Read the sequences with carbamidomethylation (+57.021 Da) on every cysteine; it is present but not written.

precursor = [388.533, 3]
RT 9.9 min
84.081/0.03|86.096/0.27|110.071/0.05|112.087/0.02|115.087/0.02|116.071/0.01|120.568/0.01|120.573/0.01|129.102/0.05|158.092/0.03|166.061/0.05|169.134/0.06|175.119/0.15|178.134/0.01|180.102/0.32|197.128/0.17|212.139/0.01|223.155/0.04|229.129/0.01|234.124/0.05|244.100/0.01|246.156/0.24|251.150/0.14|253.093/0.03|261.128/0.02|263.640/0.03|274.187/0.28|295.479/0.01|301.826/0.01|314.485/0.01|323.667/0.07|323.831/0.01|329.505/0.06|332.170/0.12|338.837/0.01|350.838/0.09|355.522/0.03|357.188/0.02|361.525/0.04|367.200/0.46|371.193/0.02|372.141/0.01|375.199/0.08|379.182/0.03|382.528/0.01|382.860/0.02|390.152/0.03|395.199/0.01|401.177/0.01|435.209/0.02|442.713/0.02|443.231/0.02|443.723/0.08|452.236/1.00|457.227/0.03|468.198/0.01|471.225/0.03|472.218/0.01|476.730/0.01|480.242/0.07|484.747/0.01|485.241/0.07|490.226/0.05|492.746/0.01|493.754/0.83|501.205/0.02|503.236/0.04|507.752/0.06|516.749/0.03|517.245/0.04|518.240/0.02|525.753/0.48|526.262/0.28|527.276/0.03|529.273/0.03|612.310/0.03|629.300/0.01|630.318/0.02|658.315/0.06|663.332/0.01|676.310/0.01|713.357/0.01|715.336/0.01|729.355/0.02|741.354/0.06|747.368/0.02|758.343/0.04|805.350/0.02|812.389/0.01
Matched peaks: 452.236 (y7²⁺) | 493.754 (y8-CH4SO²⁺) | 525.753 (y8²⁺) | 367.200 (parent-CH4SO³⁺) | 86.096 (imm L/I) | 246.156 (y2) | 197.128 (b2-CH4SO) | 175.119 (y1) | 350.838 (y8³⁺) | 375.199 (y3) | 443.723 (y7-NH3²⁺) | 323.667 (y5²⁺) | 490.226 (y4) | 517.245 (y8-NH3²⁺) | 758.343 (y6-NH3) | 529.273 (int KERD) | 516.749 (y8-H2O²⁺) | 84.081 (imm K-NH3) | 158.092 (y1-NH3) | 379.182 (y6-H2O²⁺) | 261.128 (b2) | 382.860 (parent-NH3³⁺) | 443.231 (y7-H2O²⁺) | 112.087 (imm R-NH3) | 357.188 (y3-H2O) | 382.528 (parent-H2O³⁺) | 629.300 (y5-NH3) | 395.199 (b6²⁺) | 472.218 (y4-H2O) | 401.177 (int ERD) | 301.826 (y7³⁺) | 229.129 (y2-NH3)
Peptide matches: {"LM[Oxidation]KERDEAR": "near certain, 98%"}
Modifications: oxidation on M2
Calculated mass: 1162.5765 Da
Matched intensity: 63%
Bond coverage: 7 of 8
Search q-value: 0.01
Protein's organism: Caenorhabditis elegans
Measured neutral mass: 1162.577 Da
Order taken from the database: K3-E4

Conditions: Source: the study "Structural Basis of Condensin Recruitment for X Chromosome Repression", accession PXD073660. Origin (species): Caenorhabditis elegans. The sample: treatment: BS3 cross-linking; dose: 0.5 mM BS3; extract: in-gel trypsin digest of cross-linked bands. Proteolytic enzyme: trypsin. The mass spectrometer was Orbitrap Ascend.